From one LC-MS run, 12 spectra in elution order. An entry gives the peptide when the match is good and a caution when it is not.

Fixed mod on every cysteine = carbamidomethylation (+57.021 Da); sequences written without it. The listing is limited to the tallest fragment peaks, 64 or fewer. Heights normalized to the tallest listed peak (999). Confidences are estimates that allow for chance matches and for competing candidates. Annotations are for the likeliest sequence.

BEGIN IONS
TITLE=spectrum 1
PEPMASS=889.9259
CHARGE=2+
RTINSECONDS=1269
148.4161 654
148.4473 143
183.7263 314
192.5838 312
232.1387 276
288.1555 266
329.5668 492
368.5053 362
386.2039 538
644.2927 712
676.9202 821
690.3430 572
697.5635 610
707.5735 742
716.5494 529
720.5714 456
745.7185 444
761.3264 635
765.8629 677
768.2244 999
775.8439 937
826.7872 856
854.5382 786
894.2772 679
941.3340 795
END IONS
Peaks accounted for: none made
Putative IDs: unknown

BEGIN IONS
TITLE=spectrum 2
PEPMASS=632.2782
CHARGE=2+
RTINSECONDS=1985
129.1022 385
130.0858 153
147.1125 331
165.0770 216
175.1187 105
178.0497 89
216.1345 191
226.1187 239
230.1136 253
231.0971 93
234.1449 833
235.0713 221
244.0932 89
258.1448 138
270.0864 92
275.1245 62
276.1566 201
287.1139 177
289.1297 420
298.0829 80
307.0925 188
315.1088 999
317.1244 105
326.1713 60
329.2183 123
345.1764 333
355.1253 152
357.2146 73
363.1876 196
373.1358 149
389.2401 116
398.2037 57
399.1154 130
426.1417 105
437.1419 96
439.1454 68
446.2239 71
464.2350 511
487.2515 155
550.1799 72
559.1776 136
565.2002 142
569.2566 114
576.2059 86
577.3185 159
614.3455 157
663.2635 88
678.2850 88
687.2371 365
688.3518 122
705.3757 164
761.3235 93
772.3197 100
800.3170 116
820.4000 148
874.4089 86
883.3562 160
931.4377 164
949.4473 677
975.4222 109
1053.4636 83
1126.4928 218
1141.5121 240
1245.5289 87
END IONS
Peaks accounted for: none made
Putative IDs: none found

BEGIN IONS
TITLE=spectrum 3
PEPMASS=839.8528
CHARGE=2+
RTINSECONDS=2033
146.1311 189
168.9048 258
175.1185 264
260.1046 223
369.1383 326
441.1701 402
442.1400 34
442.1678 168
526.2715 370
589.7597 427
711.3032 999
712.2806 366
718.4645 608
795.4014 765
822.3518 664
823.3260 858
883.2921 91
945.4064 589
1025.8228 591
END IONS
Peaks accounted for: none made
Putative IDs: unknown

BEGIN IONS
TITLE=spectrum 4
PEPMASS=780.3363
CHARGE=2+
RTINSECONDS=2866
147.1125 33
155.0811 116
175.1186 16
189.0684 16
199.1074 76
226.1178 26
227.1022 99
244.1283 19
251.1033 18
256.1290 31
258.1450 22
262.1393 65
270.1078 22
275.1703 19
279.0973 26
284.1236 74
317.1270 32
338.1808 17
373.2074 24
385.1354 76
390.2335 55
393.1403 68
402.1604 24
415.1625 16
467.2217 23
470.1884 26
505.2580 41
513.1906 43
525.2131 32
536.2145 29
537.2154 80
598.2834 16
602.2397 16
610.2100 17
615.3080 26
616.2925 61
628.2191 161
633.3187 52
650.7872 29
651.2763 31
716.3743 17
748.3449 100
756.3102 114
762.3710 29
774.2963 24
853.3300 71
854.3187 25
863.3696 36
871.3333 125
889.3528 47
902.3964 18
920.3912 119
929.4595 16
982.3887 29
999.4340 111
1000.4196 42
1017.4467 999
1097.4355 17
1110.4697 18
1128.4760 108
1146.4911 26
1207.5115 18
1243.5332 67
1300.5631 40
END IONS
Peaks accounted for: none made
Putative IDs: unassigned

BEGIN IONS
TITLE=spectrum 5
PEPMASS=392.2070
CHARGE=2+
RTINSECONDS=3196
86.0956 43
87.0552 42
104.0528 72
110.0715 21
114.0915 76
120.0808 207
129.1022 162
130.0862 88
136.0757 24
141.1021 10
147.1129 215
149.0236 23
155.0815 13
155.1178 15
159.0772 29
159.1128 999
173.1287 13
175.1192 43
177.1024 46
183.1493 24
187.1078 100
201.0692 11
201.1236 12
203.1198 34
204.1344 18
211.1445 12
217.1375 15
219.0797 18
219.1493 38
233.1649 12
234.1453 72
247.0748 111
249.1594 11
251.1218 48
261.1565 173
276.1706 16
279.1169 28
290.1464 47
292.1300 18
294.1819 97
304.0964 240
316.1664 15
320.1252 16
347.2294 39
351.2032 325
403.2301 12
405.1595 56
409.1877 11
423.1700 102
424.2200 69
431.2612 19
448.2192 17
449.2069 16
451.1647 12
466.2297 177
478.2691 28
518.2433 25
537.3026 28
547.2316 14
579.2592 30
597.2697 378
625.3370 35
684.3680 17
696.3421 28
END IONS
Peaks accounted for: [(147.1129, "y1 +K"), (234.1453, "y2 +S"), (347.2294, "y3 +L"), (478.2691, "y4 +M"), (625.3370, "y5 +F"), (159.0772, "b2 +SA"), (129.1022, "y1-H2O"), (130.0862, "y1-NH3"), (86.0956, "immonium L/I"), (104.0528, "immonium M"), (120.0808, "immonium F")]
Putative IDs:
1) SAFMLSK: moderate

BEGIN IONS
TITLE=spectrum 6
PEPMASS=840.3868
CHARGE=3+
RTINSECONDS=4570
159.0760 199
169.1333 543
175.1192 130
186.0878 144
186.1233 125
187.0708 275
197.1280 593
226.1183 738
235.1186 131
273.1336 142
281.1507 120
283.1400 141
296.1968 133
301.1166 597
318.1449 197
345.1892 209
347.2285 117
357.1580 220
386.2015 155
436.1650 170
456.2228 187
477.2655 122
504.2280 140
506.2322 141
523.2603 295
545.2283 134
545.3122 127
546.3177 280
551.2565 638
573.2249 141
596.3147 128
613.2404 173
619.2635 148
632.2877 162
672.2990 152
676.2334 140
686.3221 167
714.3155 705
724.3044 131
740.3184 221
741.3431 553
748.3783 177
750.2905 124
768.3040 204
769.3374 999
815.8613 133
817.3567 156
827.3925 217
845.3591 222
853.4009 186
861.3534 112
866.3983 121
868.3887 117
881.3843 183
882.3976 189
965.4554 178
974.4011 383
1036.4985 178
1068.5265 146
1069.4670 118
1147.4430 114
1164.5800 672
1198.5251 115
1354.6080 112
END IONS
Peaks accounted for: none made
Putative IDs: no peptide assigned

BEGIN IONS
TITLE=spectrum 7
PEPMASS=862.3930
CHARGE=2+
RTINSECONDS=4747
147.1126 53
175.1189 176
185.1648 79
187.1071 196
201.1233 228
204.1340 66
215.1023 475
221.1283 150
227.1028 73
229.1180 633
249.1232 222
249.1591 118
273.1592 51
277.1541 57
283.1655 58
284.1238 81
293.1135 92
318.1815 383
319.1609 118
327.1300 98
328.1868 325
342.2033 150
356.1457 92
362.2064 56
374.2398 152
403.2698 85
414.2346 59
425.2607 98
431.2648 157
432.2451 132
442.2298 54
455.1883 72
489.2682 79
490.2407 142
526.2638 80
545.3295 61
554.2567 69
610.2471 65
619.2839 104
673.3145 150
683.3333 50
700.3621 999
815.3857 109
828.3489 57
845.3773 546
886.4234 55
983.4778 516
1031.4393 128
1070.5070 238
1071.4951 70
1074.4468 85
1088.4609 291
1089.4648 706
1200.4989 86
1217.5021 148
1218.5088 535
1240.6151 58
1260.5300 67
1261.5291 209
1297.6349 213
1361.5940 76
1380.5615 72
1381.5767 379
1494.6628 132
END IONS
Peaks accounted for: none made
Putative IDs: not identified
Some peaks fit a peptide that may have been co-isolated: DVLVGGLSPADPNDAGVK (2+, m/z 862.45): y1 147.1126, b2 215.1023, b3 328.1868, y4 374.2398, y5 489.2682, y7 700.3621, y8 815.3857, y9 886.4234, y10 983.4778, y11 1070.5070, y13 1240.6151, y14 1297.6349

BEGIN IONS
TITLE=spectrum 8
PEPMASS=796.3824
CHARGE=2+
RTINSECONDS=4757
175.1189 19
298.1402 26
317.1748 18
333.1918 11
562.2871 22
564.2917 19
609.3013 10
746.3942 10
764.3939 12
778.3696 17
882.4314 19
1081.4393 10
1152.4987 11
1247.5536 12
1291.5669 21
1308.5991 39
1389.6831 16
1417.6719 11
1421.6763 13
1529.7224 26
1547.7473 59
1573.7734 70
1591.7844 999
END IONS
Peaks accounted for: none made
Putative IDs: no reliable match

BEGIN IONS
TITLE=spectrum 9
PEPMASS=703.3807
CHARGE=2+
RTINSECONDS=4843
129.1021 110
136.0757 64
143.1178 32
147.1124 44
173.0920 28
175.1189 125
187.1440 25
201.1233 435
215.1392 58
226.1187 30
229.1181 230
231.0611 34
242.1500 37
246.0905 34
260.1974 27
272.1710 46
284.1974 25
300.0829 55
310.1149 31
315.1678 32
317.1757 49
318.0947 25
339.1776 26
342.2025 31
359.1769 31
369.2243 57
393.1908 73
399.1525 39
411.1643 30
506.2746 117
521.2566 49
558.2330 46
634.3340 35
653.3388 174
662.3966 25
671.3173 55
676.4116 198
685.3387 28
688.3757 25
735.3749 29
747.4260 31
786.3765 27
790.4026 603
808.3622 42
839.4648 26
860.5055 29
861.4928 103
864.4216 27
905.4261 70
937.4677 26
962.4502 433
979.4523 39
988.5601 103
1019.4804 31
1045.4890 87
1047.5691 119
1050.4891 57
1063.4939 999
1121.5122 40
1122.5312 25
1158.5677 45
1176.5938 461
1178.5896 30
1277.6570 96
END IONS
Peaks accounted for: [(175.1189, "y1 +R"), (662.3966, "y5"), (861.4928, "y7 +AQ"), (1047.5691, "y8 +W"), (1277.6570, "y10 +TE")]
Putative IDs:
1) KTEWAQLFINR: moderate
Probably co-isolated: DIITGDHFLSMR (2+, m/z 702.85): b2 229.1181, b3 342.2025, y3 393.1908, y4 506.2746, y5 653.3388, y6 790.4026, y7 905.4261, y8 962.4502, y9 1063.4939

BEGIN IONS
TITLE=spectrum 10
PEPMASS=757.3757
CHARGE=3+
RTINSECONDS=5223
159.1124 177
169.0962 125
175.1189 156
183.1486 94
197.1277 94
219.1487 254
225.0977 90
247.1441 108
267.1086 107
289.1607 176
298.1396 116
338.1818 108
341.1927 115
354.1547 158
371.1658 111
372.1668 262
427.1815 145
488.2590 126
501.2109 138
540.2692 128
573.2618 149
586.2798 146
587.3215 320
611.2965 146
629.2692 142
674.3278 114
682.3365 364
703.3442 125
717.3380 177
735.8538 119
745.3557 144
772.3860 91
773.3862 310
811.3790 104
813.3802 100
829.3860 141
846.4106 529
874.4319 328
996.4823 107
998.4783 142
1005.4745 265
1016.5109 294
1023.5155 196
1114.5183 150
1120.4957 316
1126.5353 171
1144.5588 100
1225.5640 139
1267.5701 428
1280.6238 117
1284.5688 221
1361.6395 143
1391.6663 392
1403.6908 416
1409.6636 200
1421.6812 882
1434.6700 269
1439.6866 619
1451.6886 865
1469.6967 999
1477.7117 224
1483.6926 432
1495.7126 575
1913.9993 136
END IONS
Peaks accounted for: none made
Putative IDs: unknown
Some peaks fit a peptide that may have been co-isolated: VFFDMTADGQAVGR (2+, m/z 757.36): y1 175.1189, b2 247.1441, y6 587.3215, y8 773.3862, y9 874.4319, y10 1005.4745, y12 1267.5701

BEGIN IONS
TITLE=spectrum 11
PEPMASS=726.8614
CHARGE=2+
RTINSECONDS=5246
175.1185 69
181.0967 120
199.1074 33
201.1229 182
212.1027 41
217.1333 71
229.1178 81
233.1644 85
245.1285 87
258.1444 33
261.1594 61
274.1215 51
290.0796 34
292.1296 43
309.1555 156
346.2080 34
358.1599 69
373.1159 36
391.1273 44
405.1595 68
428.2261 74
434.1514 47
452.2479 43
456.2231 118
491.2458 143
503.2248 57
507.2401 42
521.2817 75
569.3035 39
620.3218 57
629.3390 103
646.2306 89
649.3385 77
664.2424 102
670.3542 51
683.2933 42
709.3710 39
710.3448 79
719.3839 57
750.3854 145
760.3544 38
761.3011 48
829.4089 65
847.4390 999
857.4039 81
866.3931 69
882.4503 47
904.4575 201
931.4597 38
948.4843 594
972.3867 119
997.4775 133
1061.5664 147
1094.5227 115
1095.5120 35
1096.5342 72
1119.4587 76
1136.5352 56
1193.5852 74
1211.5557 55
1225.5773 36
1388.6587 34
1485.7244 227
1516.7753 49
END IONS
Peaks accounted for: [(503.2248, "y4"), (866.3931, "y7 +YVT"), (750.3854, "b7"), (569.3035, "b6-H2O")]
Putative IDs:
1) GLFPATYVTPYHS: weak
Probably co-isolated: CLCETPPNFITPTQFAQR (3+, m/z 727.35): y1 175.1185, b2 274.1215, b3 434.1514, y4 521.2817, y5 649.3385, b5 664.2424, b6 761.3011, y7 847.4390, y8 948.4843, b8 972.3867, b9 1119.4587

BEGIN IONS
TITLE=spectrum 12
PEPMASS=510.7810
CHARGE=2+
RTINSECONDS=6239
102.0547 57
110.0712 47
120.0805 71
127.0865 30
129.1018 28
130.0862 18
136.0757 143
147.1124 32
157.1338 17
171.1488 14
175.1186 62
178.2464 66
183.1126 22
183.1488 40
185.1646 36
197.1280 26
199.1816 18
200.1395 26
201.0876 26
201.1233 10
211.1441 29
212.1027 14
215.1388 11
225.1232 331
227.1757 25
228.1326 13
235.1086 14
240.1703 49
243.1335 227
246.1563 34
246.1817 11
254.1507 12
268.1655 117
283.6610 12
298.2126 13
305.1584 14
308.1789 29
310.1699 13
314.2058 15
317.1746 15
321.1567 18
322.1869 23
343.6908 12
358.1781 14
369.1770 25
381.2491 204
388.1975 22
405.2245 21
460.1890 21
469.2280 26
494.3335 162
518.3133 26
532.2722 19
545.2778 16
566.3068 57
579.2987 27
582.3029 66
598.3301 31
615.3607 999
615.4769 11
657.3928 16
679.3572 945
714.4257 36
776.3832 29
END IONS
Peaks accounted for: [(175.1186, "y1 +R"), (322.1869, "y2 +F"), (582.3029, "y4 +LM(+15.99)"), (679.3572, "y5 +P"), (243.1335, "b2 +(+42.01)-SL"), (305.1584, "y2-NH3"), (405.2245, "y3-CH4SO"), (615.3607, "y5-CH4SO"), (714.4257, "y6-CH4SO"), (225.1232, "b2-H2O"), (102.0547, "a1"), (215.1388, "a2"), (314.2058, "a3"), (183.1488, "internal PL-CO"), (197.1280, "internal VP"), (211.1441, "internal PL"), (358.1781, "internal PLM(+15.99)"), (120.0805, "immonium F")]
Putative IDs:
1) (+42.01)-SLVPLM(+15.99)FR: strong
Modifications: acetylation on the N-terminus and oxidation on M6
Precursor mass error: +0.1 ppm
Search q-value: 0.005
Protein match: SHSP domain-containing protein (g.2113, A0A1B6EJA3)

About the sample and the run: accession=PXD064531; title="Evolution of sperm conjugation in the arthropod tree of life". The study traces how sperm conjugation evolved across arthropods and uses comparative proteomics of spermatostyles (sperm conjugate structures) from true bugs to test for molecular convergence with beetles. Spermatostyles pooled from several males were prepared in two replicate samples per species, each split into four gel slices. Sample details: organism: Cuerna striata; material: spermatostyles (pooled from several males); extract: SDS-PAGE gel slice, in-gel tryptic digest; fraction: gel slice 4. Proteins were cut into peptides with trypsin. Instrument: Orbitrap Fusion Lumos.